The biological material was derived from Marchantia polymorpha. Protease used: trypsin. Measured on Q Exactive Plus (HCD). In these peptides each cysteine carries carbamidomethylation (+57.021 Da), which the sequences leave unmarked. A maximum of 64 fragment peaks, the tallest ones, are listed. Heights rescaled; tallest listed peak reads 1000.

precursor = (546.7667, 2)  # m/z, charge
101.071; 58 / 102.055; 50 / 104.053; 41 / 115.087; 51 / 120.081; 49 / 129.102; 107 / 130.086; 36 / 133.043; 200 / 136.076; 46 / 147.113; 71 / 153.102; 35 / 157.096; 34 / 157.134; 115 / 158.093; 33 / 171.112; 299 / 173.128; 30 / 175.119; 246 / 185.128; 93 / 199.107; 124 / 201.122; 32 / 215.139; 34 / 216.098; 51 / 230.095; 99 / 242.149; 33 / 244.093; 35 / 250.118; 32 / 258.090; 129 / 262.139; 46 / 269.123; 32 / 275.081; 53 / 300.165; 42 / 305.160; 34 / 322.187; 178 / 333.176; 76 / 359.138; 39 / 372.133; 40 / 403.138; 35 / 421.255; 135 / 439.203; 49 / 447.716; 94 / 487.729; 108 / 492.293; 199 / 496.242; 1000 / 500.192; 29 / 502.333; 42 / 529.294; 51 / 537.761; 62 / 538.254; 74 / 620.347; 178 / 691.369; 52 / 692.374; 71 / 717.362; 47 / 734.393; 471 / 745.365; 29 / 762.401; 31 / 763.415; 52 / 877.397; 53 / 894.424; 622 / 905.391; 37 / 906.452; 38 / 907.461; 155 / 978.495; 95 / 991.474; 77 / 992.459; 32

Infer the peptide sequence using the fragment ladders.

For the precursor at m/z 546.7667 in charge state 2+, the neutral mass is 1091.519 Da.

y series, C-terminal residue first, counted from water plus a proton (19.018):
y1 175.119: +156.101 = R
y2 322.187: +147.068 = F
y3 421.255: +99.068 = V
y4 492.293: +71.038 = A
y5 620.347: +128.054 = Q
y6 734.393: +114.046 = N
y7 894.424: +160.031 = C(+57.02)
y8 991.474: +97.050 = P
What remains between the final y ion and the whole peptide (MH+)? 101.05 = T

The b series goes from the N-terminus, and its starting value is a proton (1.007):
b2 199.107: +198.100 = a gap, perhaps P + T
b3 359.138: +160.031 = C(+57.02)

Answer: the peptide is TPCNQAVFR, with calculated mass 1091.518 Da.

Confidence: 99%
What each peak is: 101.071 -> immonium Q, 120.081 -> immonium F, 133.043 -> immonium C(cam), 158.093 -> y1-NH3, 171.112 -> a2, 175.119 -> y1, 199.107 -> b2, 230.095 -> internal-PC-CO, 258.090 -> internal-PC, 275.081 -> internal-CN, 305.160 -> y2-NH3, 322.187 -> y2, 359.138 -> b3, 372.133 -> internal-PCN, 403.138 -> internal-CNQ, 421.255 -> y3, 439.203 -> y7-NH3++, 447.716 -> y7++, 487.729 -> y8-NH3++, 492.293 -> y4, 496.242 -> y8++, 500.192 -> internal-PCNQ, 537.761 -> prec-H2O++, 538.254 -> prec-NH3++, 620.347 -> y5, 717.362 -> y6-NH3, 734.393 -> y6, 877.397 -> y7-NH3, 894.424 -> y7, 991.474 -> y8